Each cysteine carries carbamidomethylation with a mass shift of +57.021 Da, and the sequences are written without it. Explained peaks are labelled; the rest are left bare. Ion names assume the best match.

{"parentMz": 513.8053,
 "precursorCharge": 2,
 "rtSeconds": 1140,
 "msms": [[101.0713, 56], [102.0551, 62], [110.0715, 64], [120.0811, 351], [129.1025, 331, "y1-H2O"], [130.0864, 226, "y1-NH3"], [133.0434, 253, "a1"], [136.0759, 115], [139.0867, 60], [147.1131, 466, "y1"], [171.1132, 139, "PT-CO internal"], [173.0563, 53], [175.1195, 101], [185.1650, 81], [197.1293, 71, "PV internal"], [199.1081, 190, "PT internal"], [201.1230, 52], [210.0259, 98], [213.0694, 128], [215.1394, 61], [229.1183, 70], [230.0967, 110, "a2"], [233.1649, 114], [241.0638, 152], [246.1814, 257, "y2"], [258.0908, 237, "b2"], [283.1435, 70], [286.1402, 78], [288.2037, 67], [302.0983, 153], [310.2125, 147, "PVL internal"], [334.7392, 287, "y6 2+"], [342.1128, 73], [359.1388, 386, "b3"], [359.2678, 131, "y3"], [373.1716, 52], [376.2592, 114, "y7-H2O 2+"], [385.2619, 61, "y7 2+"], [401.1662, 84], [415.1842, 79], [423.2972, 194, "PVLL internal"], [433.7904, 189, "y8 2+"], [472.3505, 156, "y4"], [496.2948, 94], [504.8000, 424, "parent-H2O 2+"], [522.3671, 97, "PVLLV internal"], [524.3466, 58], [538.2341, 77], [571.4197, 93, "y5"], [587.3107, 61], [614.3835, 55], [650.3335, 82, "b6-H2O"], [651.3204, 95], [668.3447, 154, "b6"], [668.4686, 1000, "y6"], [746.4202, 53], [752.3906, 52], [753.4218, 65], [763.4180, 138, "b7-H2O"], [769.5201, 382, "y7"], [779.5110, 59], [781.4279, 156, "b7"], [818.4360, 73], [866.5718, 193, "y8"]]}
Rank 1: CPTPVLLVK (99%)
Elemental formula: C47H83N11O12S | Calculated mass: 1025.5943 Da | Precursor mass error: +1.7 ppm | Matched intensity: 69% | Source protein: UspA domain-containing protein (VC_1433, Q9KS28) | Residues: 140-148

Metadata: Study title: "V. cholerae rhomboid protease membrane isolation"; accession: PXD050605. The sample under study is from Vibrio cholerae O1 biovar El Tor str. N16961. Cells lysed by French Press, membranes pelleted by ultracentrifugation, SDS-PAGE gel cut into 10 bands, in-gel trypsin digestion, nanoLC-MS/MS on Orbitrap Fusion Lumos, data-dependent acquisition. Conditions of this sample: strain: N16961; material: membrane fraction; fraction: gel band 10. Cleaved with trypsin. Which instrument? Orbitrap Fusion Lumos.